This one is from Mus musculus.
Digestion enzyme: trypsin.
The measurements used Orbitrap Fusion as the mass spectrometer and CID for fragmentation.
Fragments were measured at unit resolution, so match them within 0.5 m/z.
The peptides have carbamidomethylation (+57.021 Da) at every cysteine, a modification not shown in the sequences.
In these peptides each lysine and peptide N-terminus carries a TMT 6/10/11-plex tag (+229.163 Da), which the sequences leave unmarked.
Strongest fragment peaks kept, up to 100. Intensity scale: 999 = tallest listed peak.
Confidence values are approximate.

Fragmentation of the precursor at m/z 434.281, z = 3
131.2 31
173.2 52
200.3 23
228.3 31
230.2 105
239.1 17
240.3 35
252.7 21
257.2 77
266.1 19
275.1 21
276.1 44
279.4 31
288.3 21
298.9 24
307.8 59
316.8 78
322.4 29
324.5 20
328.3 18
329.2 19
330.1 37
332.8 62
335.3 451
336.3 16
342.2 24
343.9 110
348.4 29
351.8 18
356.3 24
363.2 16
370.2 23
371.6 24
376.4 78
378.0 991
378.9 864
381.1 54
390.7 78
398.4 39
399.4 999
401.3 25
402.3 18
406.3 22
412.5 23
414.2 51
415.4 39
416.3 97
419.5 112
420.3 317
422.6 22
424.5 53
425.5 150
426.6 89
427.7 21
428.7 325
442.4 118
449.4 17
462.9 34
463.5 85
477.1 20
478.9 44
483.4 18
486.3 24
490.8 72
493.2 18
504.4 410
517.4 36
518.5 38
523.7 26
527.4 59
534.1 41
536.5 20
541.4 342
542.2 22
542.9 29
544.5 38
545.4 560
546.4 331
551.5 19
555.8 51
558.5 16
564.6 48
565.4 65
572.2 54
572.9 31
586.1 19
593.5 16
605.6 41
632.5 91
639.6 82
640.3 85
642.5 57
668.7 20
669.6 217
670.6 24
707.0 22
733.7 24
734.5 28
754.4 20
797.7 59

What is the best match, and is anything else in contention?
1) LVVQQAGK, very likely, 90%

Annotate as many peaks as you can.
376.4 is y1, 504.4 is y3, 632.5 is y4, 316.8 is y4++, 442.4 is b2, 541.4 is b3, 669.6 is b4, 335.3 is b4++, 797.7 is b5, 399.4 is b5++, 463.5 is b7++, 416.3 is y2-NH3, 428.7 is parent-H2O+++, 670.6 is b4 13C

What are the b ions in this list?
b2, b3, b4, b5 and b7.

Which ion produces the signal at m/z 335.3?
You are looking at b4++ at m/z 335.3, which corresponds to the first 4 residues (LVVQ), charge 2+.

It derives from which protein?
Obscurin (Obscn, A2AAJ9), residues 920 to 927.

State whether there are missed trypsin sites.
No, none.